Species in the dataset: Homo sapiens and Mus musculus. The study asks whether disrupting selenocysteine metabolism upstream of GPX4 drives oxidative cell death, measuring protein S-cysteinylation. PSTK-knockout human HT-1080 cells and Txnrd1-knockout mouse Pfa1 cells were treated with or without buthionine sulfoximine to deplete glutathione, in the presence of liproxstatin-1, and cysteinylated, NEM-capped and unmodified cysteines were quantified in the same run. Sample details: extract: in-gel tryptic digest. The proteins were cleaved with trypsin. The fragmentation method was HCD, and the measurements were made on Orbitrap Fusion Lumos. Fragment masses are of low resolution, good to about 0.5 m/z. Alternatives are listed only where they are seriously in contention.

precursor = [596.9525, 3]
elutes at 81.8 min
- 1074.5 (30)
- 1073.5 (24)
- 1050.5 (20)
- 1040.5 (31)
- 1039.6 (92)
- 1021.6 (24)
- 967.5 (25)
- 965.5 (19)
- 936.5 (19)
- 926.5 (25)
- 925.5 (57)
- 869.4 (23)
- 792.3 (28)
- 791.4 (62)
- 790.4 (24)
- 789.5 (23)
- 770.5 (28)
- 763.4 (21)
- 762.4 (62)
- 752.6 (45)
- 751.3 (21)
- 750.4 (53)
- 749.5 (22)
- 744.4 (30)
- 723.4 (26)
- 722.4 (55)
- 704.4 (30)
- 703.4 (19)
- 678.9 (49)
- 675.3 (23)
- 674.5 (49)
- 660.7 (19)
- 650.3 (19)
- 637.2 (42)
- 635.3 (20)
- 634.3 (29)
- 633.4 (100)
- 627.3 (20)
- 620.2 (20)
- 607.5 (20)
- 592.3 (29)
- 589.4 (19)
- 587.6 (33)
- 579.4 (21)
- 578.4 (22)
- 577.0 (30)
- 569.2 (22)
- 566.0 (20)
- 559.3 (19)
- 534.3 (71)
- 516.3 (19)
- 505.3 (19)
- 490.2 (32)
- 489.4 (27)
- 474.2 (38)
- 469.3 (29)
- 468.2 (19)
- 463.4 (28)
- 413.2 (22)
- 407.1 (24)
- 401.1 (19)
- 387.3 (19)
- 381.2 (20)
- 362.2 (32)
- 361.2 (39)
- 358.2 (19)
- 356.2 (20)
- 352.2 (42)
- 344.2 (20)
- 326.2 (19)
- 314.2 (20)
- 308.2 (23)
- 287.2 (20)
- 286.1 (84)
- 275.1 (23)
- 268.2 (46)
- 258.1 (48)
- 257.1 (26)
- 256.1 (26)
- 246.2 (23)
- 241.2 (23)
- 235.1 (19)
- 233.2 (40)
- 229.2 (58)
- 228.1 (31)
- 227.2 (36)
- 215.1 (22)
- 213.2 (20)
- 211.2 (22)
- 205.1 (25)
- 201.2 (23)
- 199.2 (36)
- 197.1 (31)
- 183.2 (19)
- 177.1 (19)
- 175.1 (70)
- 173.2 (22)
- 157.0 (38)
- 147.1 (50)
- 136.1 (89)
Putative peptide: (+42.01)-DQFGFINYEVGDSKK
Match confidence: 85%
Other contenders: anything else, probability 15%
Modifications: acetylation on the N-terminus | Calculated mass: 1787.8366 Da | Explained intensity: 36% | Stretches of unproven order: D1-Q2, G11-S13
Identified fragments: 147.1 is y1, 275.1 is y2, 534.3 is y5, 633.4 is y6, 762.4 is y7, 925.5 is y8, 463.4 is y8 2+, 1039.6 is y9, 577.0 is y10 2+, 650.3 is y11 2+, 678.9 is y12 2+, 752.6 is y13 2+, 286.1 is b2, 490.2 is b4, 637.2 is b5, 750.4 is b6, 516.3 is y5-H2O, 620.2 is b5-NH3, 258.1 is a2, 136.1 is immonium Y, 634.3 is y6 iso1, 751.3 is b6 iso1, 763.4 is y7 iso1, 926.5 is y8 iso1, 1040.5 is y9 iso1